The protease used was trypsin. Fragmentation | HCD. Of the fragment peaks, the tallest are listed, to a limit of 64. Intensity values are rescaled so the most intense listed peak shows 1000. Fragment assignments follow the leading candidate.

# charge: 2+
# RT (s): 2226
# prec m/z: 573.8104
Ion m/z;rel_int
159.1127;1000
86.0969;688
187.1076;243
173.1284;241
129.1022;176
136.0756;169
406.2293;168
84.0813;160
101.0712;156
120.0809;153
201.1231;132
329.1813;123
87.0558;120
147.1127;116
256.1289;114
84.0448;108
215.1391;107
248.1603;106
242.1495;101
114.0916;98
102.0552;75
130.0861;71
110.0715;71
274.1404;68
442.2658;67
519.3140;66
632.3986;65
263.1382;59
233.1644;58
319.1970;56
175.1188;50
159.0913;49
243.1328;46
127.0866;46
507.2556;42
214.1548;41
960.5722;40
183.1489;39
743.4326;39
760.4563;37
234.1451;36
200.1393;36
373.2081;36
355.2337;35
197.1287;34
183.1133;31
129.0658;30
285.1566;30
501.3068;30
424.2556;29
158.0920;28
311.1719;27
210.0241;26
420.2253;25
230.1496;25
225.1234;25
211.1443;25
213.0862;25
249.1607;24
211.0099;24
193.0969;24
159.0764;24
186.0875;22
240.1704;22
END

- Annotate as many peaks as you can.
  147.1127 is y1 | 234.1451 is y2 | 420.2253 is y3 | 507.2556 is y4 | 243.1328 is b2 | 129.1022 is y1-H2O | 130.0861 is y1-NH3 | 225.1234 is b2-H2O | 215.1391 is a2 | 329.1813 is a3 | 285.1566 is int NAV | 84.0448 is imm E-H2O | 84.0813 is imm K-NH3 | 86.0969 is imm L/I | 87.0558 is imm N | 102.0552 is imm E | 159.0913 is imm W

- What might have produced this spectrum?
  1. LENAVLSWSK [near certain, 99%]
Likely also present: SVSLQLISATK [z=2] - 187.1076 is b2 | 248.1603 is y2 | 274.1404 is b3 | 319.1970 is y3 | 406.2293 is y4 | 519.3140 is y5 | 632.3986 is y6 | 760.4563 is y7 | 960.5722 is y9